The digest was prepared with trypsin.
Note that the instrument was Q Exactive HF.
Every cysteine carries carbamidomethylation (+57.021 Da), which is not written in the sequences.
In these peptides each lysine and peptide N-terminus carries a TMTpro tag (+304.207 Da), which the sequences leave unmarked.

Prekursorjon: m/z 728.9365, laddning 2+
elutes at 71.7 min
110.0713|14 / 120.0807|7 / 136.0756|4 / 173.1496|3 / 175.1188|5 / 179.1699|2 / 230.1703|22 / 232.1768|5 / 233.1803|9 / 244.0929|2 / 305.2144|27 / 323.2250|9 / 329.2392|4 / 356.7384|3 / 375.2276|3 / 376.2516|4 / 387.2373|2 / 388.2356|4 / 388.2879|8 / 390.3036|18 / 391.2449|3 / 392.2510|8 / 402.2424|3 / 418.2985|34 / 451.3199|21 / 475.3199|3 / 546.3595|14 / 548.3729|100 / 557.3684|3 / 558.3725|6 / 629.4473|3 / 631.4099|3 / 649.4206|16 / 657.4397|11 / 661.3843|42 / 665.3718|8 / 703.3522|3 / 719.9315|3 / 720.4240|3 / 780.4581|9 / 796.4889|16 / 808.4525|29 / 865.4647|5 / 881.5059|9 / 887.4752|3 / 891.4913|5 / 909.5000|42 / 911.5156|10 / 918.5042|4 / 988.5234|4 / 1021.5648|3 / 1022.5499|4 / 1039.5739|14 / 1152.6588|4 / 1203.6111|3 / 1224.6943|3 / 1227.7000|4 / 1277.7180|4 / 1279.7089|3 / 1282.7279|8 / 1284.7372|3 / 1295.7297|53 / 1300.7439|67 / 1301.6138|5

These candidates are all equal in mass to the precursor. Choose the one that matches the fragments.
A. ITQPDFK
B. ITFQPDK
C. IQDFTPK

Best fit: C
The matched b and y ions number 3 for A, 3 for B and 11 for C.

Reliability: 0.99
Peak annotations: 120.08 = Imm-F; 244.09 = int. QD; 305.21 = tag ion; 390.30 = a1; 418.30 = b1; 451.32 = y1; 546.36 = b2; 548.37 = y2; 631.41 = y3-H2O; 649.42 = y3; 661.38 = b3; 719.93 = prec-H2O^2+; 720.42 = prec-NH3^2+; 780.46 = a4; 796.49 = y4; 808.45 = b4; 881.51 = a5; 891.49 = b5-H2O; 909.50 = b5; 911.52 = y5; 1021.56 = y6-H2O; 1022.55 = y6-NH3; 1039.57 = y6